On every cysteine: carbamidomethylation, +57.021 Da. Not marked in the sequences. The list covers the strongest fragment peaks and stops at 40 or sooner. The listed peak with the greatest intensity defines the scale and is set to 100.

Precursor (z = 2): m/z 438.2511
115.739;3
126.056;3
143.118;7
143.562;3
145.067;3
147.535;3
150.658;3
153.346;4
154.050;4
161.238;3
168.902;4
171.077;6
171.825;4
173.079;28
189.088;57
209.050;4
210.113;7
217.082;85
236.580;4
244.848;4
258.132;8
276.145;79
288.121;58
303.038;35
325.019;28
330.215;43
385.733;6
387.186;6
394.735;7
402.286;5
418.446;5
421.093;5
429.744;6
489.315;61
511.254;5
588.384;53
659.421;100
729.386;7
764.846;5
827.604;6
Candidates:
  SEAVSVRK | 0.99
Formula: C36H66N12O13
Calculated mass: 874.4872 Da
Explained intensity: 63%
Cleavages seen: 6 of 7
From protein: cAMP-dependent protein kinase inhibitor gamma (PKIG, Q9Y2B9)
Species: Homo sapiens
Precursor neutral mass: 874.488 Da
Peak annotations: {"402.286": "y3 +VRK", "489.315": "y4 +S", "588.384": "y5 +V", "659.421": "y6 +A", "330.215": "y6^2", "394.735": "y7^2 +E", "217.082": "b2 +SE", "288.121": "b3 +A", "387.186": "b4 +V", "729.386": "b7 +SVR", "385.733": "y7-18^2", "189.088": "a2"}

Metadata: In terms of species, the sample is from Homo sapiens. Fragmentation | HCD.